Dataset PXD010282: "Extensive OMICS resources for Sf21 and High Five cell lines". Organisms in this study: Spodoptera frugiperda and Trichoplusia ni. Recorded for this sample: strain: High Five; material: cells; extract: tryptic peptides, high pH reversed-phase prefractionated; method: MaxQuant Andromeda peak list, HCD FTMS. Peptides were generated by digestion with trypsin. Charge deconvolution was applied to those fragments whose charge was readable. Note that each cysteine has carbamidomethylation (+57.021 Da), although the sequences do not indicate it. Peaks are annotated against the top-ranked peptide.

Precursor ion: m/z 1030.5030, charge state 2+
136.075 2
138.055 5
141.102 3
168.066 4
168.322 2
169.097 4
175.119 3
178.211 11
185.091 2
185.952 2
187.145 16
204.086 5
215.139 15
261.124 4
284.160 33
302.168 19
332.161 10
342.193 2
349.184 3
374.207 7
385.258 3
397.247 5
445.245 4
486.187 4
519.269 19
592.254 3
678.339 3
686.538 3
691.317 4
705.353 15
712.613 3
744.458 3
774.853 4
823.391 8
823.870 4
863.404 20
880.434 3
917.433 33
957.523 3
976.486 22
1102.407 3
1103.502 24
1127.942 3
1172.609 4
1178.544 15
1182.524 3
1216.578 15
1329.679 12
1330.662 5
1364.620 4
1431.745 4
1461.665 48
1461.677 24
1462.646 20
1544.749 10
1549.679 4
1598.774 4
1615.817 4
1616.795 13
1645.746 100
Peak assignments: 175.119 [y1 +R] | 519.269 [y4 +WTG] | 691.317 [y6 +GD] | 863.404 [y8 +TA] | 976.486 [y9 +I] | 1178.544 [y11 +SD] | 1364.620 [y13 +GE] | 1461.665 [y14 +P] | 774.853 [y15(2+) +S] | 1645.746 [y16 +P] | 215.139 [b2 +TL] | 302.168 [b3 +S] | 284.160 [b3-H2O] | 397.247 [b4-H2O] | 187.145 [a2] | 185.091 [int PS] | 486.187 [int PGESD]
Likeliest peptide: TLSLPSPGESDITAGDWTGR
Confidence: 0.99
Modifications: none | Monoisotopic mass: 2058.9858 Da | Intensity explained: 52% | Backbone bonds with an ion: 12 of 19 | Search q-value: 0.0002 | Residues whose order the peaks leave open: T1-L2, G8-E9, S10-D11, T13-A14, G15-D16, W17-G19